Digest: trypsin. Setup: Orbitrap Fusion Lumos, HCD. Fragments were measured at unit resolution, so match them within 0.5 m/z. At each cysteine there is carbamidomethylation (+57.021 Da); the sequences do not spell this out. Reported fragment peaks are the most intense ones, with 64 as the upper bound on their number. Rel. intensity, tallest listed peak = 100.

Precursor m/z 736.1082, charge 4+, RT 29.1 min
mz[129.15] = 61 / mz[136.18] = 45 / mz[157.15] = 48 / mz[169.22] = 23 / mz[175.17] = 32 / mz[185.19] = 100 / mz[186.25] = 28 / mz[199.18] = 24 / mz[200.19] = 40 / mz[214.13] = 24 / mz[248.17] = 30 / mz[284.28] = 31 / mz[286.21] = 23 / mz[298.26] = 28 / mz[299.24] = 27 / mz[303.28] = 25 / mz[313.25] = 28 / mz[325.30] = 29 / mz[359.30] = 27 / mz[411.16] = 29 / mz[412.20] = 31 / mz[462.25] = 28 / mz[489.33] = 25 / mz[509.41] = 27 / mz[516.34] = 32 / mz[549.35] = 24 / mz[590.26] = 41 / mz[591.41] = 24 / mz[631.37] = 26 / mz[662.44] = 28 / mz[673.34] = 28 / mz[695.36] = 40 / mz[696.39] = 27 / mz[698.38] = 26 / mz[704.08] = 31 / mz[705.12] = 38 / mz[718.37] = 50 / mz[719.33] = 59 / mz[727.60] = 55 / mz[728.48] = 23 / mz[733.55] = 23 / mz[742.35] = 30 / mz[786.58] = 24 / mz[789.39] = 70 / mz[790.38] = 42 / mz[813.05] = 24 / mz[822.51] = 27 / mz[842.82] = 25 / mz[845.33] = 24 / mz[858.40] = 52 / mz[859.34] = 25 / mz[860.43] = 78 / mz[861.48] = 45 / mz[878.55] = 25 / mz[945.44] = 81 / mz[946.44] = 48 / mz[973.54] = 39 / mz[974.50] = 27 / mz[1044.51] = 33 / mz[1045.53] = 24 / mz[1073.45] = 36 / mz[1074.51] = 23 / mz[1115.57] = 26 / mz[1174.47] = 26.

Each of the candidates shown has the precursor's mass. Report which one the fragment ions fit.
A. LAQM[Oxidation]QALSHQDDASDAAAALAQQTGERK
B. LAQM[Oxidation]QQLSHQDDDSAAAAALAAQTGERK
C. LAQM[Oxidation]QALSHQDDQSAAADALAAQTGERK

Pick B, LAQM[Oxidation]QQLSHQDDDSAAAAALAAQTGERK. b and y ions with a match: 10 for A, 20 for B and 15 for C.

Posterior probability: 99%
Fragment matches:
y2: 303.28
y4: 489.33
y5: 590.26
y6: 718.37
y7: 789.39
y8: 860.43
y9: 973.54
y10: 1044.51
y11: 1115.57
y19++: 945.44
y21+++: 705.12
b2: 185.19
b3: 313.25
b15++: 842.82
b16++: 878.55
y1-H2O: 129.15
y2-NH3: 286.21
b6-H2O: 698.38
a2: 157.15
y17+++ or y11-H2O++: 549.35
y7 13C: 790.38
y8 13C: 861.48
y9 13C: 974.50
y10 13C: 1045.53